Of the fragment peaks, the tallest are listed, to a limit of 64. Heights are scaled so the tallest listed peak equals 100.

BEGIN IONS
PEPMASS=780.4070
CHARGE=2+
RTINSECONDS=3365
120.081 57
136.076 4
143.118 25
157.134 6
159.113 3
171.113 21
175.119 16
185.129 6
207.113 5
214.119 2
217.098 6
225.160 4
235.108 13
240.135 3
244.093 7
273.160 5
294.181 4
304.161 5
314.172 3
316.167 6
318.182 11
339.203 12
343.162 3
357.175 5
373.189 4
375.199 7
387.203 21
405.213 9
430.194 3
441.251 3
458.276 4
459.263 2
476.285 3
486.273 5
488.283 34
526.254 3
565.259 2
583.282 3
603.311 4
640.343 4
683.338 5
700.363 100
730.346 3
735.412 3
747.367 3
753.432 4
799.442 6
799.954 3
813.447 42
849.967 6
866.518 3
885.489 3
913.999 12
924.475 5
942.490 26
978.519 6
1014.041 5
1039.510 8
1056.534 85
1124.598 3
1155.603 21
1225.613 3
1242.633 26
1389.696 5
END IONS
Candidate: GIFSVNELPDLAER
Assignment confidence: confident
Mods: none
Chemical formula: C69H110N18O23
Precursor mass error: +0.2 ppm
Bond coverage: 12 of 13
Taxon: Frankia alni
Precursor neutral mass: 1558.799 Da
Residues whose order the peaks leave open: G1-I2
Fragment ions: 700.36 [y6], 1056.53 [y9], 120.08 [imm(F)], 813.45 [y7], 488.28 [y4], 942.49 [y8], 1242.63 [y11], 143.12 [a2], 387.20 [b4-H2O], 1155.60 [y10], 171.11 [b2], 175.12 [y1], 235.11 [internal-FS], 318.18 [b3], 405.21 [b4], 1039.51 [y9-NH3], 244.09 [internal-NE], 375.20 [y3], 157.13 [internal-LA-CO], 217.10 [internal-FS-H2O], 185.13 [internal-LA], 207.11 [internal-FS-CO], 1389.70 [y12], 486.27 [b5-H2O], 357.18 [internal-NEL], 924.48 [y8-H2O], 683.34 [y6-NH3], 304.16 [y2], 603.31 [y5], 343.16 [internal-VNE], 730.35 [b7-NH3], 314.17 [internal-LAE], 747.37 [b7], 430.19 [internal-SVNE], 526.25 [internal-PDLAE], 1225.61 [y11-NH3], 214.12 [internal-VN]

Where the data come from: The sample analysed here came from Frankia alni ACN14a. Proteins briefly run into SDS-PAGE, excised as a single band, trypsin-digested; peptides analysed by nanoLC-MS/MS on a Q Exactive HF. Sample details: strain: ACN14a. Proteolysis: trypsin.